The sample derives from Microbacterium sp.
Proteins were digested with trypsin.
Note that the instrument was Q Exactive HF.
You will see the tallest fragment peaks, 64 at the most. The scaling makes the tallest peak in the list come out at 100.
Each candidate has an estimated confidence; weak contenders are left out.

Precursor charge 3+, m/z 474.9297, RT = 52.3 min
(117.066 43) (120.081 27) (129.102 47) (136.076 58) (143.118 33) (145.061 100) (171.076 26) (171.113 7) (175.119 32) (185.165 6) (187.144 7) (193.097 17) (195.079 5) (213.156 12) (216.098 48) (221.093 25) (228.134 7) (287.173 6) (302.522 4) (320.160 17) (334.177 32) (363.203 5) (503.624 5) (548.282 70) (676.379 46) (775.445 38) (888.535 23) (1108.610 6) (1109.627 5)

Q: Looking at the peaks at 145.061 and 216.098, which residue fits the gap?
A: The two peaks differ by 71.037; this matches alanine (A), residue mass 71.037.

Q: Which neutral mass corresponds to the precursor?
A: Applying (m/z − 1.00728) × 3 yields 1421.767 Da.

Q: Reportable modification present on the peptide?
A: No modification to report.

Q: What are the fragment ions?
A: 175.119 y1 +R, 548.282 y4 +PFE, 676.379 y5 +K, 775.445 y6 +V, 888.535 y7 +L, 1108.610 y9 +GY, 145.061 b2 +SG, 216.098 b3 +A, 117.066 a2, 143.118 internal AV-CO, 171.113 internal AV, 193.097 internal GY-CO, 221.093 internal GY, 228.134 internal GAV, 320.160 internal VGY, 334.177 internal GYL, 120.081 imm. F, 136.076 imm. Y

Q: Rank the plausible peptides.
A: SGAVGYLVKPFER
Confidence: very high, 99%

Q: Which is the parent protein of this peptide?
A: Transcriptional regulatory protein (F6W70_06455, A0AAD3ZZX8, Microbacterium maritypicum), residues 94 to 106; the same sequence is also encoded elsewhere (other genes: 2).